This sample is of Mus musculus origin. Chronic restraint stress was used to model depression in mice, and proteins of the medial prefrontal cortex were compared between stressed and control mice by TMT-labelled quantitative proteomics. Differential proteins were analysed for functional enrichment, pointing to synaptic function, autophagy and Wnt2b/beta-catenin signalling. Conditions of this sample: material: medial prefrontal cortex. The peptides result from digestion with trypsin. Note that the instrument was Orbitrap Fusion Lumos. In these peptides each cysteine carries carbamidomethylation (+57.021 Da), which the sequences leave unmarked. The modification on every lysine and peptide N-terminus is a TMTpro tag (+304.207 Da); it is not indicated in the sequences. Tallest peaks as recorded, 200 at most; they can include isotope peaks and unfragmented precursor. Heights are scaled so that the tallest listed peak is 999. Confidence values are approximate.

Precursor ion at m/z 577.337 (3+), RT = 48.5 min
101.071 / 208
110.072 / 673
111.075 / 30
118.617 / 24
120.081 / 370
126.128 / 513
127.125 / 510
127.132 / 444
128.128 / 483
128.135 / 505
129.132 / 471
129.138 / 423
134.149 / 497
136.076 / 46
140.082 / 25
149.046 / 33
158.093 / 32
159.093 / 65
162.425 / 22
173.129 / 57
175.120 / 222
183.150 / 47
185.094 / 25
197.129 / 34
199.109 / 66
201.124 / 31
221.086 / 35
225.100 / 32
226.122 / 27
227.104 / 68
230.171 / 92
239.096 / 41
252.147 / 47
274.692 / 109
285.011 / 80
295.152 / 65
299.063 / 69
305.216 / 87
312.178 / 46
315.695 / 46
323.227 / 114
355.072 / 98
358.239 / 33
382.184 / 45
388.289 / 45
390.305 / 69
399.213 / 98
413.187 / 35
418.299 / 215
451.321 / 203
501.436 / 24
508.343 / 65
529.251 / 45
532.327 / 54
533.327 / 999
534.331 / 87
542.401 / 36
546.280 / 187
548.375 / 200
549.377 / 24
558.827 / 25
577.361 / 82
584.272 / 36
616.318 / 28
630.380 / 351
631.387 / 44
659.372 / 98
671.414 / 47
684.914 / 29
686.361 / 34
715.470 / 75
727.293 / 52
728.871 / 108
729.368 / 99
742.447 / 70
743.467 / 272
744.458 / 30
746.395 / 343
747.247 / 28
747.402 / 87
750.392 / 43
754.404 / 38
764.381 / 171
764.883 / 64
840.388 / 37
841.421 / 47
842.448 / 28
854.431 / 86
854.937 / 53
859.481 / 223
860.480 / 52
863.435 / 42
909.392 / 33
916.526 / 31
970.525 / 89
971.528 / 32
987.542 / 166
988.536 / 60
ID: LDPIQLSIFSHR (near certain)
Modified residues: only the fixed ones
Chemical formula: C73[13C]7H129N19[15N]2O21
Calculated monoisotopic mass: 1728.9847 Da
Matched intensity: 74%
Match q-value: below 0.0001
Organism: Mus musculus
Order not fixed by the main ion series: none
What each peak is: 101.071: immonium Q; 110.072: immonium H; 111.075: immonium H isotope; 120.081: immonium F; 126.128: reporter; 127.125: reporter; 127.132: reporter; 128.128: reporter; 128.135: reporter; 129.132: reporter; 129.138: reporter; 134.149: reporter; 158.093: y1-NH3; 173.129: internal-LS-CO; 175.120: y1; 201.124: internal-LS; 225.100: internal-SH; 295.152: y2-NH3; 305.216: tag ion; 312.178: y2; 382.184: y3-NH3; 390.305: a1; 399.213: y3; 418.299: b1; 529.251: y4-NH3; 533.327: b2; 534.331: b2 isotope; 546.280: y4; 630.380: b3; 631.387: b3 isotope; 659.372: y5; 715.470: a4; 743.467: b4; 746.395: y6; 747.402: y6 isotope; 842.448: y7-NH3; 859.481: y7; 860.480: y7 isotope; 970.525: y8-NH3; 971.528: y8-NH3 isotope; 987.542: y8